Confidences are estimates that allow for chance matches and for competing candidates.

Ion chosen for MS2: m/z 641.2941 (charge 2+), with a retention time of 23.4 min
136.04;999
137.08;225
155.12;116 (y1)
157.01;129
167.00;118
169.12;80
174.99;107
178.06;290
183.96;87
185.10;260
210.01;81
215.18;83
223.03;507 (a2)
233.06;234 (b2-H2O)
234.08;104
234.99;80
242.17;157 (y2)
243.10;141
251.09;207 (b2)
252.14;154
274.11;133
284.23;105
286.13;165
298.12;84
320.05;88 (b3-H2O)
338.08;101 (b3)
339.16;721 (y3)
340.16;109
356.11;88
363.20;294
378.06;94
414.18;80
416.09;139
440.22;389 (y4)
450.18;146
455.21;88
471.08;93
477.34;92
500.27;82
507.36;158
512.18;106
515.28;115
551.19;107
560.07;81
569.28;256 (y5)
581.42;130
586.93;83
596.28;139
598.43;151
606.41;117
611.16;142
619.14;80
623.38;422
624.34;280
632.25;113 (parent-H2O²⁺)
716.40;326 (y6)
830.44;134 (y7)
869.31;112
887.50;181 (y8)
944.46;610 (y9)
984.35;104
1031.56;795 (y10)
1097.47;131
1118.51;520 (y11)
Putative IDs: {"YSSGGNFETPSK[Label:13C(6)15N(2)]": "confident, 99%"}
Modifications: a heavy SILAC label on K12
Molecular formula: C49[13C]6H80N12[15N]2O21
Calculated monoisotopic mass: 1280.5764 Da
Precursor mass error: -2.2 ppm
Explained intensity: 43%
Cleavages seen: 11 of 11
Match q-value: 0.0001
Protein match: Occludin (OCLN, Q16625)
Position in protein: 368-379
Species: Homo sapiens
Measured neutral mass: 1280.574 Da
Residues the ladder does not order: none

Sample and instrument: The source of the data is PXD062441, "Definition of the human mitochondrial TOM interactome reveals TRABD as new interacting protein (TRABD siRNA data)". Species: Homo sapiens. For digestion, trypsin was used. The instrument was Orbitrap Ascend, and the fragmentation method was HCD. The fragment scans are low resolution (about ±0.5 m/z).